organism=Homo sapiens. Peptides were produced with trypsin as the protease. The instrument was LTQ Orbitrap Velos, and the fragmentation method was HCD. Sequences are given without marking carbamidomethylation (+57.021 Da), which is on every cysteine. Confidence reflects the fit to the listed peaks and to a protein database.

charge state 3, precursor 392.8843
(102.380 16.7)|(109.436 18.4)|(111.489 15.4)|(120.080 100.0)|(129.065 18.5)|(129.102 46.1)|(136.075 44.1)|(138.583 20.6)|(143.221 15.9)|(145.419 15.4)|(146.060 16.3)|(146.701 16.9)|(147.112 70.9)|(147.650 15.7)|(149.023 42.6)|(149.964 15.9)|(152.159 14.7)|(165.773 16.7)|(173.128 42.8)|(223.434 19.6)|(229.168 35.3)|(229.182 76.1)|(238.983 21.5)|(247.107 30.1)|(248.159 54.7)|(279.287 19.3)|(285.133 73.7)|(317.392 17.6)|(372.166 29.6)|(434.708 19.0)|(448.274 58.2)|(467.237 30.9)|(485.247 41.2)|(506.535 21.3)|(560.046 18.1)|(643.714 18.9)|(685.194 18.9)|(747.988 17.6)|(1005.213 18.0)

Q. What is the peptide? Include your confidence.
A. FHSLPFSLTK 0.99

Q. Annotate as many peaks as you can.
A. {"imm F": 120.080, "y1-H2O": 129.102, "y1": 147.112, "y2": 248.159, "b2": 285.133, "b3": 372.166, "y4": 448.274, "b4-H2O": 467.237, "b4": 485.247}

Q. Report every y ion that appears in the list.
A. y1, y2 and y4.